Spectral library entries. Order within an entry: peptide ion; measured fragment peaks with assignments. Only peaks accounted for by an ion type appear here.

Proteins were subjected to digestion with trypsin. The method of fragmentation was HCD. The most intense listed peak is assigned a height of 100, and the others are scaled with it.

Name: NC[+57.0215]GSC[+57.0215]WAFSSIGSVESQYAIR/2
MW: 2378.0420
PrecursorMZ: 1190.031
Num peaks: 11
175.119 33 y1
275.082 26 b2
737.396 28 y6
866.437 25 y7
1109.560 100 y10
1222.644 28 y11
1309.680 43 y12
1396.712 82 y13
1543.776 78 y14
1614.811 64 y15
1800.900 23 y16
Confidence in the match: firm

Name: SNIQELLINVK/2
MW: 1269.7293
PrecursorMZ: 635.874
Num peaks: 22
147.113 54 y1
174.088 8 a2
185.057 10 b2-NH3
200.140 8 int(NI-CO)
202.082 100 b2
215.139 20 int(EL-CO)
228.135 12 int(NI)
242.150 11 int(IQ)
243.134 19 int(EL)
246.183 7 y2
315.165 14 b3
341.221 7 int(LIN)
360.226 26 y3
371.194 7 int(IQE)
473.309 24 y4
484.277 10 int(IQEL)
586.396 15 y5
699.479 20 y6
828.522 36 y7
939.552 20 y8-NH3
956.579 25 y8
1069.665 8 y9
Confidence in the match: firm